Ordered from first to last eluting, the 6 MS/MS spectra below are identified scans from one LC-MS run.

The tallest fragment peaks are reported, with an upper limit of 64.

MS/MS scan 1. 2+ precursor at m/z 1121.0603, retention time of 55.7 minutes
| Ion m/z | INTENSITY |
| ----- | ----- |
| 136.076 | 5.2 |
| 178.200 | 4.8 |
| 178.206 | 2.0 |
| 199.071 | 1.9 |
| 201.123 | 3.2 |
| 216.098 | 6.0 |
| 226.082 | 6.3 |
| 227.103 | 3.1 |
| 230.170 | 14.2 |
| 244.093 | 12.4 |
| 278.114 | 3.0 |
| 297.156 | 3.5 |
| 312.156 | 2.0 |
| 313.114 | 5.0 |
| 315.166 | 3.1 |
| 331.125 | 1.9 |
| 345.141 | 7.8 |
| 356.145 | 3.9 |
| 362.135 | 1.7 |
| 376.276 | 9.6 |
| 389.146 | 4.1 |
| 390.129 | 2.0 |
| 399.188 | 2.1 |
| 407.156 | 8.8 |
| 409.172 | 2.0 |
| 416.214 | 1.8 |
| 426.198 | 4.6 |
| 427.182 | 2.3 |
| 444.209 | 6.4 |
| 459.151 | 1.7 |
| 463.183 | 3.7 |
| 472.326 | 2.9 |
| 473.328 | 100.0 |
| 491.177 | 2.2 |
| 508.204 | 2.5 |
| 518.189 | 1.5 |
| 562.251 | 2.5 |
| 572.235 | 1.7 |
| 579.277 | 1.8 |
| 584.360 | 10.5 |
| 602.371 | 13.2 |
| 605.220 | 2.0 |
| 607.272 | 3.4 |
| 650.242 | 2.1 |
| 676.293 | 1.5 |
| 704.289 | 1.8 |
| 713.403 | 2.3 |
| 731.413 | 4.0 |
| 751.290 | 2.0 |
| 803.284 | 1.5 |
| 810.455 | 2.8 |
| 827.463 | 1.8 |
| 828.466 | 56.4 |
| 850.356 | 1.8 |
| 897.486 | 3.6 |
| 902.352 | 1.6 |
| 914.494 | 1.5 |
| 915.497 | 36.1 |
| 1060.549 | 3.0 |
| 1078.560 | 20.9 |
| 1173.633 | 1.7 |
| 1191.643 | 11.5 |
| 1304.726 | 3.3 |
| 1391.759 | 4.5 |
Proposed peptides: {"VTNEYNESLLYSPEEPK(tmt)": 0.99}
Assigned peaks: 376.28 is y1 | 473.33 is y2 | 602.37 is y3 | 731.41 is y4 | 828.47 is y5 | 915.50 is y6 | 1078.56 is y7 | 1191.64 is y8 | 1304.73 is y9 | 1391.76 is y10 | 201.12 is b2 | 315.17 is b3 | 444.21 is b4 | 607.27 is b5 | 850.36 is b7 | 584.36 is y3-H2O | 713.40 is y4-H2O | 810.46 is y5-H2O | 897.49 is y6-H2O | 1060.55 is y7-H2O | 1173.63 is y8-H2O | 297.16 is b3-H2O | 426.20 is b4-H2O | 427.18 is b4-NH3 | 704.29 is b6-NH3 | 416.21 is a4 | 579.28 is a5 | 216.10 is internal TN | 226.08 is internal NE-H2O | 227.10 is internal PE | 244.09 is internal NE | 278.11 is internal YN | 313.11 is internal NES-H2O | 331.13 is internal NES | 345.14 is internal TNE | 356.15 is internal PEE | 389.15 is internal NEY-H2O | 407.16 is internal NEY | 508.20 is internal TNEY | 136.08 is imm. Y | 230.17 is tag ion

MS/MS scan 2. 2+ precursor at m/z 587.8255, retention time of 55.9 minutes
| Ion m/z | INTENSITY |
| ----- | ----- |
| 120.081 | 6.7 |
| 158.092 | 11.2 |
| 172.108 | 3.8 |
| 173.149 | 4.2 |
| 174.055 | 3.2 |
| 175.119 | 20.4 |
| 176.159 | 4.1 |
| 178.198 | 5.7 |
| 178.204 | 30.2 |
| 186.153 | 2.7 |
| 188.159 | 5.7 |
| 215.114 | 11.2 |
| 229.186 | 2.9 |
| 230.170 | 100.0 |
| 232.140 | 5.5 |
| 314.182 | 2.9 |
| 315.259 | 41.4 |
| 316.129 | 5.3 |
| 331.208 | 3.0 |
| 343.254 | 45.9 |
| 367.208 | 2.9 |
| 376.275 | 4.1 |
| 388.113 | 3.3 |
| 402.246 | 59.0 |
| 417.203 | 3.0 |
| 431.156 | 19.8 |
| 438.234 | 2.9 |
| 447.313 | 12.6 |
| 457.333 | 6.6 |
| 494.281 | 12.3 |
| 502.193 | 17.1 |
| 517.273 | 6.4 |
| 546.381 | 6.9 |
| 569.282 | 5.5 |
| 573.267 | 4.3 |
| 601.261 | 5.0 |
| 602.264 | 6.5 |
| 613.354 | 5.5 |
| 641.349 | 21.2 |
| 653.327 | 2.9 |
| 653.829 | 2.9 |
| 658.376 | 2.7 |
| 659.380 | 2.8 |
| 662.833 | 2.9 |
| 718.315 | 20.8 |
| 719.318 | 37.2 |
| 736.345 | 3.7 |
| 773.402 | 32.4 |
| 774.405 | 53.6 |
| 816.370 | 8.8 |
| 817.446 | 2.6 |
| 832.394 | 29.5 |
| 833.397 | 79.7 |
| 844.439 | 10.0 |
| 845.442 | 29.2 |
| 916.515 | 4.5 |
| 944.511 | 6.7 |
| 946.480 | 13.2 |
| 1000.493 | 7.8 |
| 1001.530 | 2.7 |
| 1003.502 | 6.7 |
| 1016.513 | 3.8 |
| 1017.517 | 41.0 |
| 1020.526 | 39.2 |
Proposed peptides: {"(tmt)-LPW(diox)DAVGR": 0.90}
Assigned peaks: 175.12 is y1 | 232.14 is y2 | 331.21 is y3 | 402.25 is y4 | 517.27 is y5 | 832.39 is y7 | 343.25 is b1 | 658.38 is b3 | 773.40 is b4 | 844.44 is b5 | 158.09 is y1-NH3 | 215.11 is y2-NH3 | 314.18 is y3-NH3 | 718.32 is y6-NH3 | 315.26 is a1 | 431.16 is internal PW(diox)D | 502.19 is internal PW(diox)DA | 601.26 is internal PW(diox)DAV | 230.17 is tag ion

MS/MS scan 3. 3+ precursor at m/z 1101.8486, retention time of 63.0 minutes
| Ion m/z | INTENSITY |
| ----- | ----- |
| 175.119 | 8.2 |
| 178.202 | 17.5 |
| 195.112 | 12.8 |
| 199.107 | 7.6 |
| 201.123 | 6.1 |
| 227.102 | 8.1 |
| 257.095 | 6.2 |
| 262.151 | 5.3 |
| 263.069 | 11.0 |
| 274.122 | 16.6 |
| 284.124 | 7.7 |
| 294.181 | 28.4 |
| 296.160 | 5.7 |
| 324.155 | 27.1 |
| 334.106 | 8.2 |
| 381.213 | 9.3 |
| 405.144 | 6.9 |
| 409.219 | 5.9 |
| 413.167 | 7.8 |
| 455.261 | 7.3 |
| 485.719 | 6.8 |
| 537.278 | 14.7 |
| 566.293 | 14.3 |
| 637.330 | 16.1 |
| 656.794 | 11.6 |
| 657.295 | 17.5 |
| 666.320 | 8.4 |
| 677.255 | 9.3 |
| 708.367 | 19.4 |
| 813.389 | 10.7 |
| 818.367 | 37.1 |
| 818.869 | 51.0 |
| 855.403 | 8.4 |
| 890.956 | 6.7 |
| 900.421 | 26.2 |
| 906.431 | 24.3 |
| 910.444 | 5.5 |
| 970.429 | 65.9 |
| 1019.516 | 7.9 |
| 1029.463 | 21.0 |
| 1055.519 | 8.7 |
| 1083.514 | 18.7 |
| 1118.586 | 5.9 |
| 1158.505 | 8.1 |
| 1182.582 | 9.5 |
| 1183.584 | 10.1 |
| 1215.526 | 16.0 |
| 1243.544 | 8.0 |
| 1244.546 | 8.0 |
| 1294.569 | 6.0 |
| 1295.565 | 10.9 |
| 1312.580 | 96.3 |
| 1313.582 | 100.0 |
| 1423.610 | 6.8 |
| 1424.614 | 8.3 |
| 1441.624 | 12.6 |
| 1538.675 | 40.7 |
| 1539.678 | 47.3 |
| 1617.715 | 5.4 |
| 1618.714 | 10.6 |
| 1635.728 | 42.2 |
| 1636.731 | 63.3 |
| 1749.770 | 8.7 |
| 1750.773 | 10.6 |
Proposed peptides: {"LC(cam)PPVSGQAAM(ox)DIVVNPPEPGEESFEQFSR": 0.95}
Assigned peaks: 175.12 is y1 | 262.15 is y2 | 409.22 is y3 | 537.28 is y4 | 666.32 is y5 | 813.39 is y6 | 900.42 is y7 | 1029.46 is y8 | 1158.51 is y9 | 1215.53 is y10 | 1312.58 is y11 | 656.79 is y11(2+) | 1441.62 is y12 | 1538.68 is y13 | 1635.73 is y14 | 818.37 is y14(2+) | 1749.77 is y15 | 274.12 is b2 | 910.44 is b9 | 1243.54 is b12 | 1294.57 is y11-H2O | 1423.61 is y12-H2O | 1617.72 is y14-H2O | 1618.71 is y14-NH3 | 284.12 is internal EPG | 294.18 is internal PPV | 324.16 is internal PPE | 334.11 is internal AM(ox)D | 381.21 is internal PPVS | 405.14 is internal AAM(ox)D | 413.17 is internal EPGE | 566.29 is internal PPVSGQ | 657.30 is y11(2+)+i | 818.87 is y14(2+)+i | 1244.55 is b12+i | 1313.58 is y11+i | 1424.61 is y12-H2O+i | 1539.68 is y13+i | 1636.73 is y14+i | 1750.77 is y15+i

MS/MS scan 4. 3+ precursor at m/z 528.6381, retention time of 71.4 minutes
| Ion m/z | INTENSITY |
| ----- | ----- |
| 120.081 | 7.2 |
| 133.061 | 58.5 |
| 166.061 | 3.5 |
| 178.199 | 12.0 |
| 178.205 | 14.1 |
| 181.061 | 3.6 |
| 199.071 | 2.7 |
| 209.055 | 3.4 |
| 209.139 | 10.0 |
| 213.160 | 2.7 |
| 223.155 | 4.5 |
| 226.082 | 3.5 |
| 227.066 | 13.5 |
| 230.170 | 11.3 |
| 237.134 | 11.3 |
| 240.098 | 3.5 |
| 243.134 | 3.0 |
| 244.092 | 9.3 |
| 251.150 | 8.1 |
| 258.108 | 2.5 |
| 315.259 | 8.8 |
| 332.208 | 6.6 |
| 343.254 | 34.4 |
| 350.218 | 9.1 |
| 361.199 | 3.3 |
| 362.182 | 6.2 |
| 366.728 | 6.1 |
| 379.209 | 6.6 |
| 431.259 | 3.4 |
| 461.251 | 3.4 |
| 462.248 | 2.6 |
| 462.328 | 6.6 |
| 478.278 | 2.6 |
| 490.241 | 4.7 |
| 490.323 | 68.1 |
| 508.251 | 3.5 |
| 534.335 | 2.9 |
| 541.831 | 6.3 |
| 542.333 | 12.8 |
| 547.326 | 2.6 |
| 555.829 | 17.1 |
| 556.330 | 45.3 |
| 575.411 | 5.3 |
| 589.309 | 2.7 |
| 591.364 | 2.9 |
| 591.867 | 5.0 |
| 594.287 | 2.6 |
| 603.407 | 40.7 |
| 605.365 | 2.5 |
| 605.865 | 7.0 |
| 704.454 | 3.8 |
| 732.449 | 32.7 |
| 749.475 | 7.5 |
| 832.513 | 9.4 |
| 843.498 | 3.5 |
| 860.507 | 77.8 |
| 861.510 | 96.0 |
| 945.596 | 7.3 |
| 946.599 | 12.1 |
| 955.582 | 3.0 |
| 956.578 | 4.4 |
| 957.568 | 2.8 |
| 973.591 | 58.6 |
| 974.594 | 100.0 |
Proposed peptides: {"(tmt)-LFLEQIHVLEN": 0.99}
Assigned peaks: 133.06 is y1 | 343.25 is b1 | 490.32 is b2 | 603.41 is b3 | 732.45 is b4 | 860.51 is b5 | 973.59 is b6 | 555.83 is b7(2+) | 605.37 is b8(2+) | 244.09 is y2-H2O | 594.29 is y5-NH3 | 955.58 is b6-H2O | 315.26 is a1 | 462.33 is a2 | 575.41 is a3 | 704.45 is a4 | 832.51 is a5 | 945.60 is a6 | 209.14 is internal HV-CO | 213.16 is internal VL | 223.16 is internal IH-CO | 237.13 is internal HV | 240.10 is internal EQ-H2O | 243.13 is internal LE | 251.15 is internal IH | 258.11 is internal EQ | 350.22 is internal IHV | 379.21 is internal QIH | 478.28 is internal QIHV | 508.25 is internal EQIH | 120.08 is imm. F | 230.17 is tag ion

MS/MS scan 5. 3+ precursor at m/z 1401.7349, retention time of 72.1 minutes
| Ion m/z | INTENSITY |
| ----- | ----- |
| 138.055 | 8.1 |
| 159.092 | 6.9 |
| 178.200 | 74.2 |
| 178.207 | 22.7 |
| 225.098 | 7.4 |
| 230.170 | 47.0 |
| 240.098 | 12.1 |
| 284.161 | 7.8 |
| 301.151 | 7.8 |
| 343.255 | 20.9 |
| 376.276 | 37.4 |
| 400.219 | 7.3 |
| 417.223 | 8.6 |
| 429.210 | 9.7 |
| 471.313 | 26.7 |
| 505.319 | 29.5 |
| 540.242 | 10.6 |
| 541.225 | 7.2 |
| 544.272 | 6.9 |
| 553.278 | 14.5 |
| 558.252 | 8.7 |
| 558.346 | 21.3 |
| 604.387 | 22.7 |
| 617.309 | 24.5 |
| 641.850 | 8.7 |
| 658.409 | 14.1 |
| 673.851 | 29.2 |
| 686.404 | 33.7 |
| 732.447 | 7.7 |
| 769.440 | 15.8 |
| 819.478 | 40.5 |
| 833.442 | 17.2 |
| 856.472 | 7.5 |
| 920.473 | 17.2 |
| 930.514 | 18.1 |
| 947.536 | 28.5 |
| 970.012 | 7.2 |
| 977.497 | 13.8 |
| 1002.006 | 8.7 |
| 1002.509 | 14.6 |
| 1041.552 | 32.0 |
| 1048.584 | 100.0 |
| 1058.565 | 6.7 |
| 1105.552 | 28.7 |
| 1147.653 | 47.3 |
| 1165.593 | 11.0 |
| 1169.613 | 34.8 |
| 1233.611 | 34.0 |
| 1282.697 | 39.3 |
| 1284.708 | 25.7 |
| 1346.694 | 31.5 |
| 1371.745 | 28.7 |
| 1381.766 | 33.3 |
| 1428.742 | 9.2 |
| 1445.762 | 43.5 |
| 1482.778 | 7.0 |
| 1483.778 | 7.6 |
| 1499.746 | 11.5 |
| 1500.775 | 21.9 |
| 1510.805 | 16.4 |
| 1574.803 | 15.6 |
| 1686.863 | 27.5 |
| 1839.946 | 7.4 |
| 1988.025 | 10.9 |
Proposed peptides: {"(tmt)-LQSQM(ox)SGQQLVEQSNVVLSTLWESHVTQSQVEK(tmt) as its M+1 isotope": 0.99}
Assigned peaks: 376.28 is y1 | 505.32 is y2 | 604.39 is y3 | 732.45 is y4 | 819.48 is y5 | 947.54 is y6 | 1048.58 is y7 | 1147.65 is y8 | 1284.71 is y9 | 1371.75 is y10 | 1500.78 is y11 | 1686.86 is y12 | 1988.03 is y15 | 1428.74 is y23(2+) | 343.26 is b1 | 471.31 is b2 | 558.35 is b3 | 686.40 is b4 | 833.44 is b5 | 920.47 is b6 | 977.50 is b7 | 1105.55 is b8 | 1233.61 is b9 | 1346.69 is b10 | 1445.76 is b11 | 1574.80 is b12 | 930.51 is y6-NH3 | 1482.78 is y11-H2O | 769.44 is b5-CH4SO | 856.47 is b6-CH4SO | 1041.55 is b8-CH4SO | 1169.61 is b9-CH4SO | 1282.70 is b10-CH4SO | 1381.77 is b11-CH4SO | 1510.81 is b12-CH4SO | 1839.95 is b15-CH4SO | 658.41 is a4 | 225.10 is internal SH | 301.15 is internal SNV | 400.22 is internal SNVV | 429.21 is internal LWE | 159.09 is imm. W | 230.17 is tag ion | 1483.78 is y11-H2O+i

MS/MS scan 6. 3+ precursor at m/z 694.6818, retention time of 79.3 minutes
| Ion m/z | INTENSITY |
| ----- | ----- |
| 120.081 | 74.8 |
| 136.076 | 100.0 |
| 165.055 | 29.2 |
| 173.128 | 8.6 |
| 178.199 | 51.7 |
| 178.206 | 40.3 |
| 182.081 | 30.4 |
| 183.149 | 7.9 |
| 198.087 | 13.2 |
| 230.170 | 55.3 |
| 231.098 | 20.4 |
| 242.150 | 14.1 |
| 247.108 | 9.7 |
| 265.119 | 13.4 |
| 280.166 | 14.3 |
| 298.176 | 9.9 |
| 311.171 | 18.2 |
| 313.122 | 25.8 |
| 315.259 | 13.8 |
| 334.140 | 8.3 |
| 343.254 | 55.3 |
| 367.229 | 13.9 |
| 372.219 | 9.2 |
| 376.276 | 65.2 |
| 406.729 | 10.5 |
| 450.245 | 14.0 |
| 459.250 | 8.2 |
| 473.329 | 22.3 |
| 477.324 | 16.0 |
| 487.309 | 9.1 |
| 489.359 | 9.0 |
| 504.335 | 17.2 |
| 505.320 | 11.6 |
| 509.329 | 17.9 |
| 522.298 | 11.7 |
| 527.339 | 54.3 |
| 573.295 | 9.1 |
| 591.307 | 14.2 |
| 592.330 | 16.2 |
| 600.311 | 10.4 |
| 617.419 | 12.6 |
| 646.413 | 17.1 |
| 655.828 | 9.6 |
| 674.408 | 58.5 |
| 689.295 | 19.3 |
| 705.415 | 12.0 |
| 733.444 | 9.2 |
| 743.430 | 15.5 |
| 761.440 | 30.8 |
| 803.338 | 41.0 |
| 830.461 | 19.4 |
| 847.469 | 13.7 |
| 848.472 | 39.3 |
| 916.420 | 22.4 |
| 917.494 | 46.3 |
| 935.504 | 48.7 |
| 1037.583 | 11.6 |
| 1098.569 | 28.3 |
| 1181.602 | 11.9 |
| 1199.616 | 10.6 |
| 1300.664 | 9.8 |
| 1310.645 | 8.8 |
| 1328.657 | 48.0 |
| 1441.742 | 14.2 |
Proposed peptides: {"(tmt)-LPSFSSSYTELQSIMY": 0.99}
Assigned peaks: 182.08 is y1 | 313.12 is y2 | 343.25 is b1 | 527.34 is b3 | 674.41 is b4 | 761.44 is b5 | 848.47 is b6 | 935.50 is b7 | 1098.57 is b8 | 1199.62 is b9 | 1328.66 is b10 | 1441.74 is b11 | 509.33 is b3-H2O | 743.43 is b5-H2O | 830.46 is b6-H2O | 917.49 is b7-H2O | 1181.60 is b9-H2O | 1310.65 is b10-H2O | 315.26 is a1 | 646.41 is a4 | 733.44 is a5 | 1300.66 is a10 | 231.10 is internal TE | 242.15 is internal LQ | 247.11 is internal YT-H2O | 265.12 is internal YT | 120.08 is imm. F | 136.08 is imm. Y | 230.17 is tag ion

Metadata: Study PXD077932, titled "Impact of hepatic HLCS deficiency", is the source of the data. Source species: Mus musculus. Sample details: run type: fraction series; material: liver; genotype: Hlcs floxed; time: 24 h fasted; tmt mix: eGFP-injected control and iCre-injected Hlcs liver knockout; fraction: 10. Enzyme used for proteolysis: trypsin. Fragment spectra were generated by HCD and measured on Orbitrap Fusion Lumos.